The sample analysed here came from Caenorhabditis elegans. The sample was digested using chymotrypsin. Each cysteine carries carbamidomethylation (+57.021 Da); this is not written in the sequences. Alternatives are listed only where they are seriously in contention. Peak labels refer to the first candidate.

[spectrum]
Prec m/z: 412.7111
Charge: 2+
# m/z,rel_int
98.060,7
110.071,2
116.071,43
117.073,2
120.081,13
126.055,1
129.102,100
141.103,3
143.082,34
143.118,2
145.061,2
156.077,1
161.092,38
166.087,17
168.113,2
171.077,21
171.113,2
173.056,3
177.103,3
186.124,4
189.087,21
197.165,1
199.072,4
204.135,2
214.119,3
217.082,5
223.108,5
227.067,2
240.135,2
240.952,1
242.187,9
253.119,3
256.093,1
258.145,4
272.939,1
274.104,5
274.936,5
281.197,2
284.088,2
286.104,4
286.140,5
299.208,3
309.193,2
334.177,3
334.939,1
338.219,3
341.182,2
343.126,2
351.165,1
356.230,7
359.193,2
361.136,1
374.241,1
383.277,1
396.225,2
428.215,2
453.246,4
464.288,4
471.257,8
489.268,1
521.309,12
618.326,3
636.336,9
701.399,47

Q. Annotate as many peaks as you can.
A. Imm-F 120.081; a2 161.092; y1 166.087; b2-18 171.077; b2 189.087; y2 223.108; internal-TDG-18 256.093; internal-TDG 274.104; b3-18 286.104; internal-DGL 286.140; internal-GLK 299.208; y3-17 334.177; b4-18 343.126; internal-GLKG 356.230; b4 361.136; y4 464.288; y5 521.309; y6-18 618.326; y6 636.336

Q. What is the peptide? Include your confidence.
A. STDGLKGF
Confidence: secure, 99%

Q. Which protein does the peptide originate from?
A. Protein disulfide-isomerase (pdi-3, G5ED07), residues 469 to 476.